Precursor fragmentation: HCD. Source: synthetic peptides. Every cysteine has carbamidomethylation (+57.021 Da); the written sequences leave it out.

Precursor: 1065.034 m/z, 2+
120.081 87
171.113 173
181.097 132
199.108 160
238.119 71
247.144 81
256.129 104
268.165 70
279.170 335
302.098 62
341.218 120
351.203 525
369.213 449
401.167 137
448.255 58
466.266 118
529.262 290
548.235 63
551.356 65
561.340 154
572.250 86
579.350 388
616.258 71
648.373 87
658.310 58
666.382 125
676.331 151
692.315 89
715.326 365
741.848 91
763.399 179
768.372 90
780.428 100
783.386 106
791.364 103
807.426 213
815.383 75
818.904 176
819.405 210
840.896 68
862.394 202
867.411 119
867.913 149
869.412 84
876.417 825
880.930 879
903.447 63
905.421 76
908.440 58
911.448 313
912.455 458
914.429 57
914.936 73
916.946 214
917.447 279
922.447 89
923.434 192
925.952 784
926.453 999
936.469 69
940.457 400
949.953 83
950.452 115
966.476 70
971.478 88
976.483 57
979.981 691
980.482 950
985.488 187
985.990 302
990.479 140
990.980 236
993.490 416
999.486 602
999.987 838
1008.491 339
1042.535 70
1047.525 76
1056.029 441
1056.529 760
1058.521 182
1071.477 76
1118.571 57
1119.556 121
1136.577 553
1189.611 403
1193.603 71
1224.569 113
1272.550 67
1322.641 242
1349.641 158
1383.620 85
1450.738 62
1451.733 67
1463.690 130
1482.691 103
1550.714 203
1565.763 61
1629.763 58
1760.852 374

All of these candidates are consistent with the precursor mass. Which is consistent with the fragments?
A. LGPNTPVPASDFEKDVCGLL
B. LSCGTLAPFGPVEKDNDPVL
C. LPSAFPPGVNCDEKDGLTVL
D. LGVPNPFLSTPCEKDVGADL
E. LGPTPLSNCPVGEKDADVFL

LGPTPLSNCPVGEKDADVFL (E).

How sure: very high, 99%
Peak labels:
* 120.081 = F immonium
* 171.113 = b2
* 181.097 = internal-PT-H2O
* 199.108 = internal-PT
* 238.119 = internal-GPT-H2O
* 247.144 = internal-VF
* 256.129 = internal-GPT
* 268.165 = b3
* 279.170 = y2
* 302.098 = internal-DAD
* 341.218 = a4
* 351.203 = b4-H2O
* 369.213 = b4
* 401.167 = internal-DADV
* 448.255 = b5-H2O
* 466.266 = b5
* 551.356 = a6
* 561.340 = b6-H2O
* 572.250 = internal-PLSNC
* 579.350 = b6
* 648.373 = b7-H2O
* 666.382 = b7
* 763.399 = b8-NH3
* 780.428 = b8
* 783.386 = b15++
* 807.426 = y7
* 818.904 = b16++
* 819.405 = b16++ 13C
* 867.411 = b17-H2O++
* 867.913 = b17-H2O++ 13C
* 876.417 = b17++
* 880.930 = y16++
* 916.946 = b18-H2O++
* 917.447 = b18-NH3++
* 922.447 = b9-H2O
* 923.434 = b9-NH3
* 925.952 = b18++
* 926.453 = b18++ 13C
* 936.469 = y8
* 940.457 = b9
* 979.981 = y18++
* 980.482 = y18++ 13C
* 990.479 = b19-H2O++
* 990.980 = b19-NH3++
* 993.490 = y9
* 999.486 = b19++
* 999.987 = y19-NH3++
* 1008.491 = y19++
* 1056.029 = parent-H2O++
* 1056.529 = parent-NH3++
* 1118.571 = b11-H2O
* 1119.556 = b11-NH3
* 1136.577 = b11
* 1189.611 = y11
* 1193.603 = b12
* 1322.641 = b13
* 1349.641 = y12
* 1450.738 = b14
* 1451.733 = b14 13C
* 1463.690 = y13
* 1550.714 = y14
* 1565.763 = b15
* 1760.852 = y16